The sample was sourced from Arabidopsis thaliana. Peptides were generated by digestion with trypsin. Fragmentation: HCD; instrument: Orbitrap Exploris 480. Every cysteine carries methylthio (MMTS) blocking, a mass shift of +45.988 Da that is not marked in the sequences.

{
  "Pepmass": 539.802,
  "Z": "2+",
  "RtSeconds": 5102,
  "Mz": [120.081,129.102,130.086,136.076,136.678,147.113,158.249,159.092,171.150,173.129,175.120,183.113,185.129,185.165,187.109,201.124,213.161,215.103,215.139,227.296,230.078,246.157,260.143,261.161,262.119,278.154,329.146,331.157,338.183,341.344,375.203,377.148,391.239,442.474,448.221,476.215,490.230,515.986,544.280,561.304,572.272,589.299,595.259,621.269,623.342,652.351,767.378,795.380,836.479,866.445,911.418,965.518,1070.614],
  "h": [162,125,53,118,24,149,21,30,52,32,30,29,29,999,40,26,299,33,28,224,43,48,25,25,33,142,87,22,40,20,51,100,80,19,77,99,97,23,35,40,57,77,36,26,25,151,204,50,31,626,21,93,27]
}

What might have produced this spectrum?
- LVVDNFLMK [0.99]

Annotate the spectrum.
{"120.081": "immonium F", "129.102": "y1-H2O", "130.086": "y1-NH3", "147.113": "y1", "185.165": "a2", "187.109": "int. VD-CO", "213.161": "b2", "215.103": "int. VD", "230.078": "int. DN", "260.143": "y2-H2O", "261.161": "int. FL", "262.119": "int. NF", "278.154": "y2", "329.146": "int. VDN", "375.203": "int. NFL", "377.148": "int. DNF", "391.239": "y3", "476.215": "int. VDNF", "490.230": "int. DNFL", "652.351": "y5", "767.378": "y6", "866.445": "y7", "965.518": "y8"}